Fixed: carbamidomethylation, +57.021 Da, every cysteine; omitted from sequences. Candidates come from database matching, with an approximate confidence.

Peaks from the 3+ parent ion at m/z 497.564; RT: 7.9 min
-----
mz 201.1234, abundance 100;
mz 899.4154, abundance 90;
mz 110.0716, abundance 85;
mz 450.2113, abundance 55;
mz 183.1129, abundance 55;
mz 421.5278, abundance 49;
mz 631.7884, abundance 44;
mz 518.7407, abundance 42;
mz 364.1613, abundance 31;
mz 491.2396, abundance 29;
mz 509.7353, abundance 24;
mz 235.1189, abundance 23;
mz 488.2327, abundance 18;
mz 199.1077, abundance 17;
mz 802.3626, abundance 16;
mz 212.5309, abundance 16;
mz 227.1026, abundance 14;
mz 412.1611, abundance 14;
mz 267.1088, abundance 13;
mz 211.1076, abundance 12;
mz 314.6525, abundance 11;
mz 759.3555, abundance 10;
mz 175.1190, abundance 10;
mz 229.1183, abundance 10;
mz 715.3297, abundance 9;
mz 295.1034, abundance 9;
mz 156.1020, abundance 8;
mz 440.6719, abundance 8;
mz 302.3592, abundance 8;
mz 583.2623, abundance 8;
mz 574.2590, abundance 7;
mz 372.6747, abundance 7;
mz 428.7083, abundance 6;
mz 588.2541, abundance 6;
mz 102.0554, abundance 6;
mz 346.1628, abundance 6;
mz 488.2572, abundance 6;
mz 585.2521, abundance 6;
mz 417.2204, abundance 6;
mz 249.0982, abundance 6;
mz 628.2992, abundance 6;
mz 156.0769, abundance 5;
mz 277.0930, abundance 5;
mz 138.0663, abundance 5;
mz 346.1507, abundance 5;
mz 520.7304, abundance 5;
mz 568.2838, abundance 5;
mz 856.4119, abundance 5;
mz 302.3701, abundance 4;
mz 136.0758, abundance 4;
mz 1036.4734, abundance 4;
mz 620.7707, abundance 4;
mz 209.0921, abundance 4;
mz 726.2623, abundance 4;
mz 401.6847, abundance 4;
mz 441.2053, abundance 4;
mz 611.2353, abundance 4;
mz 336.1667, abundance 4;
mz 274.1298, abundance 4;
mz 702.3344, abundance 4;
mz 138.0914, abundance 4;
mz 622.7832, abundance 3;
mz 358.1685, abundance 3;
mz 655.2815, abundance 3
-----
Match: EVPEHPSSHGCVR - 0.99
Modifications: only the fixed ones
Elemental formula: C61H95N21O21S
Monoisotopic mass: 1489.6732 Da
Matched intensity: 74%
Cleavages seen: 9 of 12
Organism: Legionella pneumophila
Order not shown by the fragments: E1-V2, G10-V12
Marked peaks: a(1) = 102.0554 | immonium H = 110.0716 | y(1) = 175.1190 | int. PE-CO = 199.1077 | a(2) = 201.1234 | int. PE-H2O = 209.0921 | b(2)-H2O = 211.1076 | int. PE = 227.1026 | b(2) = 229.1183 | int. HP = 235.1189 | int. EH-H2O = 249.0982 | int. EH = 267.1088 | y(5)++ = 314.6525 | int. PEH-H2O = 346.1507 | y(6)++ = 358.1685 | int. PEH = 364.1613 | y(7)++ = 401.6847 | y(11)+++ = 421.5278 | y(8)-H2O++ = 441.2053 | y(8)++ = 450.2113 | y(4) = 491.2396 | y(9)-H2O++ = 509.7353 | y(9)++ = 518.7407 | b(5)-H2O = 574.2590 | y(10)++ = 583.2623 | y(11)-H2O++ = 622.7832 | y(5) = 628.2992 | y(11)++ = 631.7884 | y(6) = 715.3297 | y(7) = 802.3626 | y(8) = 899.4154 | y(9) = 1036.4734

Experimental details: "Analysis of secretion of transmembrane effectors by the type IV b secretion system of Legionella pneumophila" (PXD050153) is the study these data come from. Sample species: Legionella pneumophila. Proteolysis was carried out with trypsin. Run on Q Exactive, fragmented with HCD.